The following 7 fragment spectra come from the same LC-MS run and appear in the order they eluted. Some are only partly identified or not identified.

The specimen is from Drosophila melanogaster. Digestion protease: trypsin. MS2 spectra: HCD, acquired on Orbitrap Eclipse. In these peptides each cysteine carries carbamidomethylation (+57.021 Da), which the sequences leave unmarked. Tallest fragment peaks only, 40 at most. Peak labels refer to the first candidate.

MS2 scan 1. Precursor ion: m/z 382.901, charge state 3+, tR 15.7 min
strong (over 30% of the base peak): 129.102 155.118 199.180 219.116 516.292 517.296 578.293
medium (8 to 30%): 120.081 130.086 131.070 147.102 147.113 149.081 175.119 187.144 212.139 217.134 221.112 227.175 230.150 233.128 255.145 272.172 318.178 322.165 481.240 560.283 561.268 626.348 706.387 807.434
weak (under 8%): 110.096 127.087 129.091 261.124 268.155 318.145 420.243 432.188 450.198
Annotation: 147.113: y1 +K, 318.178: y3 +GN, 481.240: y4 +Y, 578.293: y5 +P, 706.387: y6 +K, 807.434: y7 +T, 227.175: b2 +LL, 129.102: y1-H2O, 130.086: y1-NH3, 561.268: y5-NH3, 199.180: a2, 212.139: TK-H2O internal, 230.150: TK internal, 233.128: PY-CO internal, 261.124: PY internal, 318.145: PYG internal, 432.188: PYGN internal
First choice: LLLTKPYGNK
P(correct): 0.99
Calculated monoisotopic mass: 1145.6808 Da | From protein: Protein SET (Set, P53997) | Protein's organism: Drosophila melanogaster

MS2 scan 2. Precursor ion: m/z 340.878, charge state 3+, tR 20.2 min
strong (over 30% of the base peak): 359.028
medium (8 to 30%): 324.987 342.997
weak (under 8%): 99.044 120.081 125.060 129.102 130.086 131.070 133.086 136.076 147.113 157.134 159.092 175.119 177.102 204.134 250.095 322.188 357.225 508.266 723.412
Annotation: 147.113: y1 +K, 204.134: y2 +G, 723.412: y6, 129.102: y1-H2O, 130.086: y1-NH3, 157.134: a2, 136.076: immonium Y
First choice: AILSRLYGK
P(correct): 0.90
Calculated monoisotopic mass: 1019.6128 Da | From protein: ATP synthase subunit gamma, mitochondrial (ATPsyngamma, O01666) | Protein's organism: Drosophila melanogaster

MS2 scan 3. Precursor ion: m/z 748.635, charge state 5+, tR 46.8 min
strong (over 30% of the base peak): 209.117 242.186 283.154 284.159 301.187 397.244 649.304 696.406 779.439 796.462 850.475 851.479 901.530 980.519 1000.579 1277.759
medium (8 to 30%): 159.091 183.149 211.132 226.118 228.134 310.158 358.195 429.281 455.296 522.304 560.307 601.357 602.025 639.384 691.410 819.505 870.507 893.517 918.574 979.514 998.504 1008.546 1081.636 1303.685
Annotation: 301.187: y3 +PGK, 429.281: y4 +K, 691.410: y6 +VY, 819.505: y7 +K, 918.574: y8 +V, 1081.636: y9 +Y, 1277.759: y11 +PV, 639.384: y11(2+), 696.406: y12(2+) +N, 796.462: y14(2+) +SL, 901.530: y16(2+) +PL, 601.357: y16(3+), 1000.579: y18(2+) +PT, 242.186: b2 +IK, 870.507: b15(2+), 284.159: y3-NH3, 228.134: IN internal, 397.244: PSVI internal, 455.296: VINK internal, 560.307: PSVIY internal
First choice: IKPSVIYQQEVINKVPTPLSLNPVYVKVYKPGK
P(correct): 0.90
Calculated monoisotopic mass: 3738.1488 Da | From protein: Chorion protein S36 (Cp36, P07182) | Protein's organism: Drosophila melanogaster

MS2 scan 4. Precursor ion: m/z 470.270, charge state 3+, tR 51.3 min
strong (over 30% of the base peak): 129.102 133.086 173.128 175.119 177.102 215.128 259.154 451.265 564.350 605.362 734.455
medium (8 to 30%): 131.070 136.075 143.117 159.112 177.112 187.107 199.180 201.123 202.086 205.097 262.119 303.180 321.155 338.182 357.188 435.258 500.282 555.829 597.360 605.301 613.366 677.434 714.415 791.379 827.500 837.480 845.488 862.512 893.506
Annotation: 175.119: y1 +R, 338.182: y2 +Y, 451.265: y3 +I, 564.350: y4 +I, 677.434: y5 +I, 734.455: y6 +G, 862.512: y7 +Q, 205.097: b2 +GF, 262.119: b3 +G, 321.155: y2-NH3, 845.488: y7-NH3, 177.102: a2, 159.112: VS-CO internal, 187.107: VS internal, 136.075: immonium Y
First choice: GFGVSVQGIIIYR
P(correct): 0.99
Calculated monoisotopic mass: 1407.7874 Da | From protein: ADP,ATP carrier protein (sesB, Q26365) | Protein's organism: Drosophila melanogaster

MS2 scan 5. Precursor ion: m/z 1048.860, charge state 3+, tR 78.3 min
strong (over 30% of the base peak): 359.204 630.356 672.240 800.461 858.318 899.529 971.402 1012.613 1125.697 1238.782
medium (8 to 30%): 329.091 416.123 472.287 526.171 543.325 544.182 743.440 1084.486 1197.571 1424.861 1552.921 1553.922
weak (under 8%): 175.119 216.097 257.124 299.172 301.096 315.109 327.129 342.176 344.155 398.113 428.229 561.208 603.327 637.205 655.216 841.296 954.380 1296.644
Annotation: 603.327: y5, 299.172: b3 +NAL
First choice: NALLSLYNGDYNQWNIITMAVFPKCAK
P(correct): 0.60

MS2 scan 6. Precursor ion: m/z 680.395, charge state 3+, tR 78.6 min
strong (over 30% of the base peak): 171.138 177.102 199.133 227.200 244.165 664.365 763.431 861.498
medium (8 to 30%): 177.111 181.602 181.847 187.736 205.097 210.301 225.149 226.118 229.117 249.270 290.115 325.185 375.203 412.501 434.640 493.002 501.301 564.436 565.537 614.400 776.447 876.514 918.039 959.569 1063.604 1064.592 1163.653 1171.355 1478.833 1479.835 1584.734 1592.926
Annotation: 244.165: y2 +PK, 501.301: y5 +GSI, 664.365: y6 +Y, 763.431: y7 +V, 876.514: y8 +L, 776.447: y14(2+), 861.498: y16(2+) +GL, 918.039: y17(2+) +L, 205.097: b2 +GF, 375.203: b4 +LG, 1064.592: b10, 1163.653: b11 +V, 177.102: a2
First choice: GFLGLYRGLSVLVYGSIPK
P(correct): 0.99
Calculated monoisotopic mass: 2038.1615 Da | From protein: Citrate transport protein (sea, Q7KSQ0) | Protein's organism: Drosophila melanogaster

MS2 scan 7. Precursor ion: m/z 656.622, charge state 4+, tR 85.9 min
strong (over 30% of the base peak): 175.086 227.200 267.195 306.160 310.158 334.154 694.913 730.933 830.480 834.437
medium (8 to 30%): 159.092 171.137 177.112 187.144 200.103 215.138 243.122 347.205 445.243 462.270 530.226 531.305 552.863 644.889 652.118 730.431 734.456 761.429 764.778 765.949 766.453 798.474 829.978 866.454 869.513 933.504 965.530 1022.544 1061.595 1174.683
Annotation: 834.437: y7, 933.504: y8 +V, 1061.595: y9 +K, 531.305: y9(2+), 1174.683: y10 +L, 694.913: y12(2+) +TI, 730.431: y13(2+) +A, 765.949: y14(2+) +A, 829.978: y16(2+) +GA, 334.154: b2 +FW, 866.454: b7, 965.530: b8 +V, 1022.544: b9 +G, 869.513: y8-CH4SO, 306.160: a2, 652.118: precursor-H2O(4+), 187.144: TI-CO internal, 200.103: GAA internal, 215.138: TI internal, 462.270: GLKY internal, 159.092: immonium W, 730.933: y13(2+) isotope, 766.453: y14(2+) isotope, 830.480: y16(2+) isotope
First choice: FWGLKYAVGAAATILKVDQIIM[+15.9949]AK
P(correct): 0.90
Calculated monoisotopic mass: 2622.4608 Da | From protein: T-complex protein 1 subunit theta (CCT8, Q7K3J0) | Protein's organism: Drosophila melanogaster